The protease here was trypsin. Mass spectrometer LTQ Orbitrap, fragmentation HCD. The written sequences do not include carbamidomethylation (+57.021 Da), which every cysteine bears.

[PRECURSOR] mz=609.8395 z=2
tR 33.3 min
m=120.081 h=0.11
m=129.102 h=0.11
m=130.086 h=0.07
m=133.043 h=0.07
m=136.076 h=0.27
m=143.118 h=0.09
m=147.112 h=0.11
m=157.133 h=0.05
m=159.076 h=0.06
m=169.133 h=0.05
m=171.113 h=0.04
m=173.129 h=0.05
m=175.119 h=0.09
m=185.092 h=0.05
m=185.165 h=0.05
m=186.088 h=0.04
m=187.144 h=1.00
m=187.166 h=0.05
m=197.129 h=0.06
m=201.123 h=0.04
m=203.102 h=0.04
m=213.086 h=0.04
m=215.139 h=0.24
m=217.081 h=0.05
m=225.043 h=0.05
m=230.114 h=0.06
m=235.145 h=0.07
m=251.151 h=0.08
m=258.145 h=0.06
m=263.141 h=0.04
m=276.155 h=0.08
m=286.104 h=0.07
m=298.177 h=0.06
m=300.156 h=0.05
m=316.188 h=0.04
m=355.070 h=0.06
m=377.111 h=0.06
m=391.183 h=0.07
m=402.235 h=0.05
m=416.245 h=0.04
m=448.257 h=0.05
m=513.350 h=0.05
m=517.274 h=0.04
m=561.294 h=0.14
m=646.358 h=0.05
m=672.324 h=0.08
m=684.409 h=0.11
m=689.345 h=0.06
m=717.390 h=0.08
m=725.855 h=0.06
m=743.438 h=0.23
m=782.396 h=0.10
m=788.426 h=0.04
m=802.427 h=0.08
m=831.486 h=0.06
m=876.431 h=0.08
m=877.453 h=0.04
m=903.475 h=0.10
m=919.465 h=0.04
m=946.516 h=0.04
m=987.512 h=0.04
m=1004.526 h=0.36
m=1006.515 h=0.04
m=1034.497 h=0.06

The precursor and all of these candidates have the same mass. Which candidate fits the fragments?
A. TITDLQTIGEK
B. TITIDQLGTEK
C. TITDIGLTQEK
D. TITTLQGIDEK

TITTLQGIDEK, option D. Matched b and y ions per candidate: 6 for A, 6 for B, 6 for C and 10 for D.

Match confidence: good
Interpreted peaks:
129.102 y1-H2O
130.086 y1-NH3
143.118 int(GI-CO)
147.112 y1
171.113 int(GI)
185.092 int(TT-H2O)
186.088 int(QG)
187.144 a2
197.129 b2-H2O
203.102 int(TT)
215.139 b2
258.145 y2-H2O
276.155 y2
298.177 b3-H2O
316.188 b3
391.183 y3
561.294 y5
672.324 y6-NH3
689.345 y6
802.427 y7
903.475 y8
987.512 y9-NH3
1004.526 y9